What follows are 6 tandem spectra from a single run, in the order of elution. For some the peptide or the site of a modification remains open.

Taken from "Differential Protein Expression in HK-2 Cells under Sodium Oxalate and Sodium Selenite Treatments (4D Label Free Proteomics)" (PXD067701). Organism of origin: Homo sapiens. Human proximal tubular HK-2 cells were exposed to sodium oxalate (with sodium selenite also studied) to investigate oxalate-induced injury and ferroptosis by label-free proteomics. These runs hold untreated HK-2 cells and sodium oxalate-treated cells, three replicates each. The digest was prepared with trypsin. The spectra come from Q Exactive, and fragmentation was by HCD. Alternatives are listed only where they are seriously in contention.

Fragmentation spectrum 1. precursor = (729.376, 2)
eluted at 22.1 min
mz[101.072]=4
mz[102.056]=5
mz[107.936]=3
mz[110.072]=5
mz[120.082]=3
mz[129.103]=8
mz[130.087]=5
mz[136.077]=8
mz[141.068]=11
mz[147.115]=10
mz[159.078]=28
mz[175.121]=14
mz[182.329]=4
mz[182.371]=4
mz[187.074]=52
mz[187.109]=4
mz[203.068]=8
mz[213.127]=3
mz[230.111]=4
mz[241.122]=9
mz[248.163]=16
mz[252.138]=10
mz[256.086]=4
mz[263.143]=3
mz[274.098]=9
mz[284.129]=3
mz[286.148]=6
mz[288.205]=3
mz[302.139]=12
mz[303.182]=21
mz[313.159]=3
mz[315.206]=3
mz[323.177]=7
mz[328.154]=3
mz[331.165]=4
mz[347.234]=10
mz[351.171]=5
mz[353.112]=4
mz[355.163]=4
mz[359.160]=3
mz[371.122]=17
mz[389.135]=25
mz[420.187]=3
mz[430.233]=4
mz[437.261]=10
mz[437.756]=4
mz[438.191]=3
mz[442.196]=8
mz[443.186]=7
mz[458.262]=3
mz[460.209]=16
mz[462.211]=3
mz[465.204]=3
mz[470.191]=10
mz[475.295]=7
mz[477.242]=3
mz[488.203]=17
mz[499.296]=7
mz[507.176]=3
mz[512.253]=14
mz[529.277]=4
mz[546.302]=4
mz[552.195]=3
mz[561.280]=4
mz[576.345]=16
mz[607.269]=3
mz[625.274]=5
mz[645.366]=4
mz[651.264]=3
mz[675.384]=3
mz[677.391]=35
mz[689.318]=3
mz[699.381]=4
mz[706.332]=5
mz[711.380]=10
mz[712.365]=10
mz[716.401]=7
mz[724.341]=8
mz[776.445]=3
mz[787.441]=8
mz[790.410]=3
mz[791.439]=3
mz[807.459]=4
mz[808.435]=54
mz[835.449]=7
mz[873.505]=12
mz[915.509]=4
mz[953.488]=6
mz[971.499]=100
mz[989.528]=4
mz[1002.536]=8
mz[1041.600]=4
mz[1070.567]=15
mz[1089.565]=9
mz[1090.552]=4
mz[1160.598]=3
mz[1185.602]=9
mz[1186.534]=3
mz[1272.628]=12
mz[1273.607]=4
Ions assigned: 175.121: y(1); 288.205: y(2); 546.302: y(4); 645.366: y(5); 716.401: y(6); 787.441: y(7); 915.509: y(8); 1002.536: y(9); 1089.565: y(10); 1160.598: y(11); 699.381: y(6)-NH3; 351.171: b(4)-H2O; 724.341: b(8)-H2O; 102.056: a(1); 101.072: imm(Q)
Proposed peptide: EPAASSQAAVEELR
Match confidence: 0.90
Alternatives: none in contention

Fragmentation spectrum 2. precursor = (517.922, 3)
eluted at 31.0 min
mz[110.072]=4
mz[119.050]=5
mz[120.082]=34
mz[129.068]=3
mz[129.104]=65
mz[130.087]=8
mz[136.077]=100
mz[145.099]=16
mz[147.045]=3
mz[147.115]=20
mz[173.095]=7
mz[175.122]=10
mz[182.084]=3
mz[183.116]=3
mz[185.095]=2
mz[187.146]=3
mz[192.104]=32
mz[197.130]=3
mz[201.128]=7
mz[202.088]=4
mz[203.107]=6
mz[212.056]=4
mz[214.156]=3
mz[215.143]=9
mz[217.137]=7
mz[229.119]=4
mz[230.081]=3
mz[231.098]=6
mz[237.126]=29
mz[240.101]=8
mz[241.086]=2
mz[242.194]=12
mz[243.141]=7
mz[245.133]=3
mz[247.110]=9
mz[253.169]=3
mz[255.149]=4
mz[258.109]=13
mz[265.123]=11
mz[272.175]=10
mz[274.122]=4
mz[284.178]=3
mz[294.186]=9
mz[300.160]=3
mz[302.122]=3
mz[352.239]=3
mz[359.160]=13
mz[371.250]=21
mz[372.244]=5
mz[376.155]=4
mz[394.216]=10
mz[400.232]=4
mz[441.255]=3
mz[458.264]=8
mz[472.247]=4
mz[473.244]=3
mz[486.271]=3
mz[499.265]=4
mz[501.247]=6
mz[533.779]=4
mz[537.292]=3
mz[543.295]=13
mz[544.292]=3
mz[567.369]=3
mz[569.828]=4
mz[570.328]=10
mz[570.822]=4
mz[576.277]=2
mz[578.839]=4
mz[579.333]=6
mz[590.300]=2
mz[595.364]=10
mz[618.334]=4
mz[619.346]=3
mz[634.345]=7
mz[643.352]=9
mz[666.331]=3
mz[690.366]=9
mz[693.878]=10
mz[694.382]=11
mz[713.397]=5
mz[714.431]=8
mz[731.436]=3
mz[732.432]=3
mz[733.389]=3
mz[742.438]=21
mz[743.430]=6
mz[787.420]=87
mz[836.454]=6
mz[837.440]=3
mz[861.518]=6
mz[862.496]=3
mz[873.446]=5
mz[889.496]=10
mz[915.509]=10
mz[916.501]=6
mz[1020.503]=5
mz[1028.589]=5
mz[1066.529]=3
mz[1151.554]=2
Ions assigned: 147.115: y(1); 284.178: y(2); 499.265: y(4); 713.397: y(6); 873.446: y(7); 1020.503: y(8); 1151.554: y(9); 576.277: y(9)++; 173.095: b(2); 129.104: y(1)-H2O; 130.087: y(1)-NH3; 145.099: a(2); 110.072: imm(H); 120.082: imm(F)
Proposed peptide: TAEVMFC[Carbamidomethyl]TLNTHK
Match confidence: 0.80
Alternatives: none in contention

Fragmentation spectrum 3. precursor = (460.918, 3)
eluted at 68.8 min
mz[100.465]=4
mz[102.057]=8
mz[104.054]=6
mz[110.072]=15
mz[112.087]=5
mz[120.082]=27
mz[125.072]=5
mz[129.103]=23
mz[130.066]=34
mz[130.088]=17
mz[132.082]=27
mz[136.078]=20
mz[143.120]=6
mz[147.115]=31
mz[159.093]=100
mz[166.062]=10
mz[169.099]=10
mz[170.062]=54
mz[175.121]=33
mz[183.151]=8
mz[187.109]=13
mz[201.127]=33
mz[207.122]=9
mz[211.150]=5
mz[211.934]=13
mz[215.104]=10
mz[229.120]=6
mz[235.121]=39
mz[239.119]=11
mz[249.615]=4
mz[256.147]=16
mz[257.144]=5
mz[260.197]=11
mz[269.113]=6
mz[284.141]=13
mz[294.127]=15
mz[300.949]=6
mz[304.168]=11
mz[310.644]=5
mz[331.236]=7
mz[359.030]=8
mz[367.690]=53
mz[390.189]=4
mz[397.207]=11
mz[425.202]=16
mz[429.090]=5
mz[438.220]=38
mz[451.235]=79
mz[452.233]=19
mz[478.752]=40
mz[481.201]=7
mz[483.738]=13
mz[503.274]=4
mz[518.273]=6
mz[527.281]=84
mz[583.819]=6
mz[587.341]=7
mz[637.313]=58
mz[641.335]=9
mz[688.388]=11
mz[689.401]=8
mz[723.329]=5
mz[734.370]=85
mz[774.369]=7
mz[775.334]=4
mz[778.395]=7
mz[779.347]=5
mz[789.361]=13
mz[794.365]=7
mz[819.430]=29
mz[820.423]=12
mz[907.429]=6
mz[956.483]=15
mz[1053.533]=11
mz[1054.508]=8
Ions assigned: 147.115: y(1); 260.197: y(2); 331.236: y(3); 688.388: y(6); 819.430: y(7); 956.483: y(8); 478.752: y(8)++; 1053.533: y(9); 527.281: y(9)++; 583.819: y(10)++; 641.335: y(11)++; 215.104: b(2); 129.103: y(1)-H2O; 130.088: y(1)-NH3; 518.273: y(9)-H2O++; 452.233: b(8)-H2O++; 187.109: a(2); 104.054: imm(M); 110.072: imm(H)
Proposed peptide: VDIPHMDIEALK
Match confidence: 0.99
Alternatives: none in contention

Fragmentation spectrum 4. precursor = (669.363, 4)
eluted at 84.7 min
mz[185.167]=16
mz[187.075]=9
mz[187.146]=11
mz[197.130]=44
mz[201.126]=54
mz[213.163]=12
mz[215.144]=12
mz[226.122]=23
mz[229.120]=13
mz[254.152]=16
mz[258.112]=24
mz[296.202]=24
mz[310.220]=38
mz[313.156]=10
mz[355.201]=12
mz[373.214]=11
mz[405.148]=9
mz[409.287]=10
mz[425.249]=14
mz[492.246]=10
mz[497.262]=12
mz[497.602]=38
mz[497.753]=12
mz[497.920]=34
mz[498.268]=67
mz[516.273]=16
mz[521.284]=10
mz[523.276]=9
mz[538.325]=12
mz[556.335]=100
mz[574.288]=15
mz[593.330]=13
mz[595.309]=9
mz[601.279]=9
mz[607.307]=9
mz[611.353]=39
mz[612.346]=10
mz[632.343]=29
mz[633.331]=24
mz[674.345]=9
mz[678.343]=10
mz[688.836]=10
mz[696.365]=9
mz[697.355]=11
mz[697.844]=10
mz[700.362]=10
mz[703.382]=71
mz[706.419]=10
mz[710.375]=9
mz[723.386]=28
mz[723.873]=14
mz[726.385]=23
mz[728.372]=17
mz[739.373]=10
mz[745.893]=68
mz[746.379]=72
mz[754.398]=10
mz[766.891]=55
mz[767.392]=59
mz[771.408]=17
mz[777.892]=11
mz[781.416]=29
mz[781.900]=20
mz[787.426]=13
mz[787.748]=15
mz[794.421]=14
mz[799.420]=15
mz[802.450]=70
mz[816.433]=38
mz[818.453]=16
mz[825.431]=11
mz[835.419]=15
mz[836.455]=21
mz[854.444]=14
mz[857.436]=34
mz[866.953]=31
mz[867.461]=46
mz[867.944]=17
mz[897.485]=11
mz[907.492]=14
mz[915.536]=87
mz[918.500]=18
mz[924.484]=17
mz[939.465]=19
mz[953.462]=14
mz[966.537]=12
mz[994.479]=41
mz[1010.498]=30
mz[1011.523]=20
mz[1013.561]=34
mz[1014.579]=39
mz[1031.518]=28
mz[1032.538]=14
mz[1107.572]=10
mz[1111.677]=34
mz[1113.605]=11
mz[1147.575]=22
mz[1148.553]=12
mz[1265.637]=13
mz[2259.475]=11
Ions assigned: 498.268: y(4); 611.353: y(5); 726.385: y(6); 857.436: y(7); 994.479: y(8); 497.753: y(8)++; 1107.572: y(9); 1265.637: y(11); 633.331: y(11)++; 697.844: y(12)++; 746.379: y(13)++; 497.920: y(13)+++; 781.900: y(14)++; 953.462: y(17)++; 787.748: y(21)+++; 825.431: y(22)+++; 854.444: y(23)+++; 201.126: b(2); 1013.561: b(9); 1032.538: b(19)++; 688.836: y(12)-H2O++; 296.202: b(3)-H2O; 632.343: b(12)-NH3++; 696.365: b(13)-H2O++
Proposed peptide: LSLVLDKDEVAPQ[Deamidated]SAIHMDLPPER
Match confidence: 0.60
Alternatives: LSLVLDKDEVAPQSAIHMDLPPER at M+1 (0.25)
The extra dalton could be deamidation or an isotope peak.

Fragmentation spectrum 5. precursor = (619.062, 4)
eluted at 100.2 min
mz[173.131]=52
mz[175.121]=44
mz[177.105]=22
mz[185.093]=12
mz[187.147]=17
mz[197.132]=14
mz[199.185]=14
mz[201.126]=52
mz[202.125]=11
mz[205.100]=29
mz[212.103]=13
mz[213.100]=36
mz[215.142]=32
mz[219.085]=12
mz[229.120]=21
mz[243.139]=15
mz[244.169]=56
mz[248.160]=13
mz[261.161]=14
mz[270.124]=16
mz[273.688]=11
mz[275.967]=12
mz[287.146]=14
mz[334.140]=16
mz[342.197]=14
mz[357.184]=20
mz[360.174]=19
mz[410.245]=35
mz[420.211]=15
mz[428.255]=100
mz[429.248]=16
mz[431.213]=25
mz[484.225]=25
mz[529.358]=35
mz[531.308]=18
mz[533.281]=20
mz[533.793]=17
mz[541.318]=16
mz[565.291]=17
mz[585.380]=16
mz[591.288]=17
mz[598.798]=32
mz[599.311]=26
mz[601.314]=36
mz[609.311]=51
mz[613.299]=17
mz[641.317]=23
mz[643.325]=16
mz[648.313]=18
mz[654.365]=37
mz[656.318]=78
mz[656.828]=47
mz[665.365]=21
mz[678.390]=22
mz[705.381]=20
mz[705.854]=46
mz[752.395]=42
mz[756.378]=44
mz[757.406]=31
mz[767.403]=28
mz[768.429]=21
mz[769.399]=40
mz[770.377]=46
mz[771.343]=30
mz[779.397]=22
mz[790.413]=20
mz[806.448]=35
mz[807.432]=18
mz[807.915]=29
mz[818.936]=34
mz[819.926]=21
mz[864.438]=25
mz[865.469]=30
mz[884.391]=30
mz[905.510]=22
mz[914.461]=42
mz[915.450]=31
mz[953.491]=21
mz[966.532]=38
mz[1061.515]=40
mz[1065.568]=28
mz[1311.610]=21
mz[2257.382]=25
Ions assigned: 244.169: y(2); 428.255: y(4); 678.390: y(6); 806.448: y(7); 905.510: y(8); 1065.568: y(9); 533.281: y(9)++; 598.798: y(10)++; 1311.610: y(11); 656.318: y(11)++; 705.854: y(12)++; 779.397: y(13)++; 609.311: b(5); 756.378: b(6); 914.461: b(8); 1061.515: b(9); 410.245: y(4)-H2O; 770.377: y(13)-H2O++; 591.288: b(5)-H2O; 420.211: b(7)-H2O++; 334.140: FGE internal
Proposed peptide: KFFGEFTGFVDMC[Carbamidomethyl]VQHIPSPK at M+2
Match confidence: 0.99
Alternatives: none in contention

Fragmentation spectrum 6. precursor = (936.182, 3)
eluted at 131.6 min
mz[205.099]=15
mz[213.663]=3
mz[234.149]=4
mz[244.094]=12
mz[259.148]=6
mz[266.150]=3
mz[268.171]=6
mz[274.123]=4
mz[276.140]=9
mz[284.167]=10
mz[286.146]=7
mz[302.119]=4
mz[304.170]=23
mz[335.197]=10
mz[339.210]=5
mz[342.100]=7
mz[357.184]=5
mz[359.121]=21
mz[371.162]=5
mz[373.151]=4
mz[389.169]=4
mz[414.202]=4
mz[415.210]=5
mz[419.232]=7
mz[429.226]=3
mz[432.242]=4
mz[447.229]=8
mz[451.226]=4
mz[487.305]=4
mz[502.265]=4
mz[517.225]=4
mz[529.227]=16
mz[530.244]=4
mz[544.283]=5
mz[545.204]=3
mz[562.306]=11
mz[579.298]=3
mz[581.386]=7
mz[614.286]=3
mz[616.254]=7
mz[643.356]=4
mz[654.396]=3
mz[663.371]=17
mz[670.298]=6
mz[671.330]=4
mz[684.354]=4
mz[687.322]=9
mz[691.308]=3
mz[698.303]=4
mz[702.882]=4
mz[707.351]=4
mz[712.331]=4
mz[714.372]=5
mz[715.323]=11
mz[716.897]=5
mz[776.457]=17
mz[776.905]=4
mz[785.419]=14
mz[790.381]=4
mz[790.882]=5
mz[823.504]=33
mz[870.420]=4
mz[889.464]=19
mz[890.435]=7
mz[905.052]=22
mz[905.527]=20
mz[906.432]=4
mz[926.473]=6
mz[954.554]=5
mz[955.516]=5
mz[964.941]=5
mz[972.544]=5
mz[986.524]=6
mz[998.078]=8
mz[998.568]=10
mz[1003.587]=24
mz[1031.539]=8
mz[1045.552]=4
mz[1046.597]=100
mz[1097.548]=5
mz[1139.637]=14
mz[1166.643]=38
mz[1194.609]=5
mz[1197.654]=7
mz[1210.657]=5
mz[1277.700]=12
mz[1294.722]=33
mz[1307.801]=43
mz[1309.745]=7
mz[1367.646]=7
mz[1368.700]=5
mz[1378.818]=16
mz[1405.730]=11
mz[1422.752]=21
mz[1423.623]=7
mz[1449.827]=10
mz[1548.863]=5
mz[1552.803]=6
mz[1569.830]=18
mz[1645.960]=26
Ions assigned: 581.386: y(5); 1307.801: y(12); 654.396: y(12)++; 1378.818: y(13); 1645.960: y(16); 823.504: y(16)++; 954.554: y(18)++; 998.078: y(19)++; 1046.597: y(20)++; 1139.637: y(21)++; 414.202: b(4); 529.227: b(5); 234.149: y(4)-NH3++; 359.121: DQD internal; 545.204: DQDW internal
Proposed peptide: AVDQDWPSVYPVAAPFKPSAVPLPVR
Match confidence: 0.90
Alternatives: none in contention